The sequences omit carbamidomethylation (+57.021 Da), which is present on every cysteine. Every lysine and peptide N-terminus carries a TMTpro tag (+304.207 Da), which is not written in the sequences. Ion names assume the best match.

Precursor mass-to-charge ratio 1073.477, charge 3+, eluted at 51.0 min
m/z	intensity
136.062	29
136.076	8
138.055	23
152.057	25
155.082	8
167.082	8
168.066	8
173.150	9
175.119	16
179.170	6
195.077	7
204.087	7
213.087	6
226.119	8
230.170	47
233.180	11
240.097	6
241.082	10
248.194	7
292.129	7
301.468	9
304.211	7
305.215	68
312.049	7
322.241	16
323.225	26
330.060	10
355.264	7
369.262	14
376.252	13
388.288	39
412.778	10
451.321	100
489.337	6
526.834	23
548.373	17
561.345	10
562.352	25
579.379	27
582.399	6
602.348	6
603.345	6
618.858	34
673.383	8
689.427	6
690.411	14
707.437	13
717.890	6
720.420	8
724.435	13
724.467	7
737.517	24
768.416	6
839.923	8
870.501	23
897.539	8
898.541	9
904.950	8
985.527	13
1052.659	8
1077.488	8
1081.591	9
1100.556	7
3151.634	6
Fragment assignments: 451.321 -> y1 +K, 579.379 -> y2 +Q, 707.437 -> y3 +Q, 870.501 -> y4 +Y, 985.527 -> y5 +D, 1100.556 -> y6 +D, 737.517 -> b1 +K, 369.262 -> b1(2+), 412.778 -> b2(2+) +S, 1052.659 -> b4 +LD, 526.834 -> b4(2+), 562.352 -> y2-NH3, 689.427 -> y3-H2O, 690.411 -> y3-NH3, 561.345 -> b5-H3PO4(2+), 618.858 -> b6-H3PO4(2+), 136.076 -> imm Y, 305.215 -> tag ion
ID: KSLDS[Phospho]DES[Phospho]EDEDDDYQQK - 99%
PTMs: phosphorylation on S5 and phosphorylation on S8
Chemical formula: C109[13C]21H205N25[15N]6O58P2
Calculated monoisotopic mass: 3217.4047 Da
Share of listed intensity explained: 45%
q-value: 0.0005
From protein: 28 kDa heat- and acid-stable phosphoprotein (Pdap1, Q3UHX2)
Taxon: Mus musculus

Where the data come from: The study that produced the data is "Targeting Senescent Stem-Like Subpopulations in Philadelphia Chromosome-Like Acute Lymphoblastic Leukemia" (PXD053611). Organism of origin: Mus musculus. Protein digestion was performed with trypsin. Instrument = Q Exactive HF; fragmentation = HCD.